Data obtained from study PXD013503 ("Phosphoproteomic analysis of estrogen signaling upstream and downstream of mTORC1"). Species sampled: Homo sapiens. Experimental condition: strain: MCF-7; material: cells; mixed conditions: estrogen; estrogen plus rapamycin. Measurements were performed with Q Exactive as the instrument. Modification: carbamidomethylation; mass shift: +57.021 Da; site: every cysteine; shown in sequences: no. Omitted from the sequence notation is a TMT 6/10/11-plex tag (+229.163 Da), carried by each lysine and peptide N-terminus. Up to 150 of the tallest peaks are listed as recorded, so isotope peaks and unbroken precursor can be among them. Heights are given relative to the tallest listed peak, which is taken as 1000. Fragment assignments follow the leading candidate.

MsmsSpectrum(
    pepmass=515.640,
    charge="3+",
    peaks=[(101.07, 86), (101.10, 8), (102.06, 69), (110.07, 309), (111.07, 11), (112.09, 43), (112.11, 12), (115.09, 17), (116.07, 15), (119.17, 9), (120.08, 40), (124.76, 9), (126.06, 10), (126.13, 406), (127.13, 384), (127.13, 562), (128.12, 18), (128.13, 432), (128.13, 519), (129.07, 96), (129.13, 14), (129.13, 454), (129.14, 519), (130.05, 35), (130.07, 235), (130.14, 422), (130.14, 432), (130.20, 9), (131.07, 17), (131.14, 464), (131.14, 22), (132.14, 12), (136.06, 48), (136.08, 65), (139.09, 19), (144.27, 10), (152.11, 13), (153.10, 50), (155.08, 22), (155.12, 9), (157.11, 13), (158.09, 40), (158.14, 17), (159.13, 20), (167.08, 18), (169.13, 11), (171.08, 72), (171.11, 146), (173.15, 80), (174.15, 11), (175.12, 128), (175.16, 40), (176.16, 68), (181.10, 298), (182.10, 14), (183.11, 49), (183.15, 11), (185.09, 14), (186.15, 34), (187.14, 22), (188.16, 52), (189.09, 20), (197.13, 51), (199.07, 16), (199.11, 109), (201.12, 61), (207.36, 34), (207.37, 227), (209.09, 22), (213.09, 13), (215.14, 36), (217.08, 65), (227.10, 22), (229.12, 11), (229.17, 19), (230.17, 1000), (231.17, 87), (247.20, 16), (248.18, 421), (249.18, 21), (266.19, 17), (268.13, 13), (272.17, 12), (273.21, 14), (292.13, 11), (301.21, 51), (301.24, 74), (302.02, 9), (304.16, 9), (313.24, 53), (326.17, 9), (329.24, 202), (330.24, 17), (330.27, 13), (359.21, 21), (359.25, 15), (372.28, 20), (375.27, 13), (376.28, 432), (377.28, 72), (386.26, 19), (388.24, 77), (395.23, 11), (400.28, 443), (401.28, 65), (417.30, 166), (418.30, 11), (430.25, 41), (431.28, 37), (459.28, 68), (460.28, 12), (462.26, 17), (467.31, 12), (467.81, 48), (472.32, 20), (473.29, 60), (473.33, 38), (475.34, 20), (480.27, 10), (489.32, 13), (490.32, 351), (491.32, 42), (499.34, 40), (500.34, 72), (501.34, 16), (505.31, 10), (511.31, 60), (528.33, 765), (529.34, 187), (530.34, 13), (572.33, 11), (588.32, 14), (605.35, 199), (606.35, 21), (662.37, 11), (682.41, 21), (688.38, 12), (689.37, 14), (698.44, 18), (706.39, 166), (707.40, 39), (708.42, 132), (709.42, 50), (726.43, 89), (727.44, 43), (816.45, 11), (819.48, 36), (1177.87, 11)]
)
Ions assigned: 230.17 -> intact tag; 528.33 -> b3+; 127.13 -> tag reporter; 129.14 -> tag reporter; 128.13 -> tag reporter; 131.14 -> tag reporter; 129.13 -> tag reporter; 400.28 -> b2+; 376.28 -> y1+; 128.13 -> tag reporter; 130.14 -> tag reporter; 130.14 -> tag reporter; 126.13 -> tag reporter; 127.13 -> tag reporter; 490.32 -> y2+; 329.24 -> b1+; 605.35 -> y3+; 529.34 -> b3+ iso1; 706.39 -> y4+; 708.42 -> b5-H2O+; 726.43 -> b5+; 231.17 -> intact tag iso1; 101.07 -> immonium Q; 301.24 -> a1+; 500.34 -> a3+; 377.28 -> y1+ iso1; 401.28 -> b2+ iso1; 511.31 -> b3-NH3+; 473.29 -> y2-NH3+; 709.42 -> b5-H2O+ iso1; 727.44 -> b5+ iso1; 491.32 -> y2+ iso1; 707.40 -> y4+ iso1; 819.48 -> y5+; 131.14 -> tag reporter; 606.35 -> y3+ iso1; 372.28 -> a2+; 128.12 -> tag reporter; 698.44 -> a5+; 330.24 -> b1+ iso1; 501.34 -> a3+ iso1; 359.25 -> y1-NH3+; 129.13 -> tag reporter; 689.37 -> y4-NH3+; 588.32 -> y3-NH3+; 530.34 -> b3+ iso2; 132.14 -> tag reporter iso1; 688.38 -> y4-H2O+
First choice: VAQPTITDNK
Confidence: firm, 99%
Mods: only the fixed ones | Formula: C62[13C]8H119N15[15N]2O21 | Monoisotopic mass: 1543.8976 Da | Share of listed intensity explained: 68% | Bond coverage: 8 of 9 | Taxon: Homo sapiens | Observed mass: 1543.898 Da | Stretches of unproven order: P4-T5